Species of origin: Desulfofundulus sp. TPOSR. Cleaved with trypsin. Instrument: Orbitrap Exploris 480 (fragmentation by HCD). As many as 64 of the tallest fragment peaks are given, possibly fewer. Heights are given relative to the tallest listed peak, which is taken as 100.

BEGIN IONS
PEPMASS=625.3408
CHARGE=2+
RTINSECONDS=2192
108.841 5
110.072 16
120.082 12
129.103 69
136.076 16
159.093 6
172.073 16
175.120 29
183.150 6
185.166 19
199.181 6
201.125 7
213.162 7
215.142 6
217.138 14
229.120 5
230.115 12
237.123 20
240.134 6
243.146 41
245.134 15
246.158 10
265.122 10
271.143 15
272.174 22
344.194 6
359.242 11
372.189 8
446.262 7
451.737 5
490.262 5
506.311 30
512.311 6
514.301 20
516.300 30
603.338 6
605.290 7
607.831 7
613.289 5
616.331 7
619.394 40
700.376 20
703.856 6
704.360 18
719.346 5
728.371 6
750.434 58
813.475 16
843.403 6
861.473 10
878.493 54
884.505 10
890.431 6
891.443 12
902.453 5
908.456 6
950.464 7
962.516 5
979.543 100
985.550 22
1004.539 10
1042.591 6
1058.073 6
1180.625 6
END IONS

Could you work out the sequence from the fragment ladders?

Precursor at m/z 625.3408 and 2+, hence neutral mass 1248.667 Da.

From the C-terminus, the y series, with water plus one proton (19.018) as its origin:
y1 175.120: +156.102 = R
y2 246.158: +71.038 = A
y3 359.242: +113.084 = L/I
y4 506.311: +147.069 = F
y5 619.394: +113.083 = L/I
y6 750.434: +131.040 = M
y7 878.493: +128.059 = Q
y8 979.543: +101.050 = T
From the last y ion to the intact peptide (MH+): 270.13 = a gap (could be N + R, in either order)

Starting from a proton (1.007), the b series reads from the N-terminus:
b? 172.073: +171.066 = a gap (could be G + N, in either order)
b? 271.143: +99.070 = V
b? 372.189: +101.046 = T
b? 891.443: +519.254 = an unresolved gap
b? 1004.539: +113.096 = L/I
Delta mass, final b ion to full peptide (MH+ minus water): 227.12 = a gap (could be A + R, or L/I + N, or Q + V, in either order)

Result: [171.066 Da]VTQMLFLAR, incomplete where a mass is shown. Any L could be I.

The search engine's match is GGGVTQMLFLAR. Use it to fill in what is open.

171.066 = GGG (calculated 171.064)
Total: 1248.665 Da calculated, 1248.667 Da from the precursor.

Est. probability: 99%
Labelled peaks: 120.082: imm(F) | 172.073: b3 | 175.120: y1 | 201.125: VT internal | 217.138: ML-CO internal | 230.115: TQ internal | 243.146: a4 | 245.134: ML internal | 246.158: y2 | 271.143: b4 | 344.194: a5 | 359.242: y3 | 372.189: b5 | 506.311: y4 | 616.331: prec-H2O++ | 619.394: y5 | 750.434: y6 | 861.473: y7-NH3 | 878.493: y7 | 891.443: b9 | 962.516: y8-NH3 | 979.543: y8 | 1004.539: b10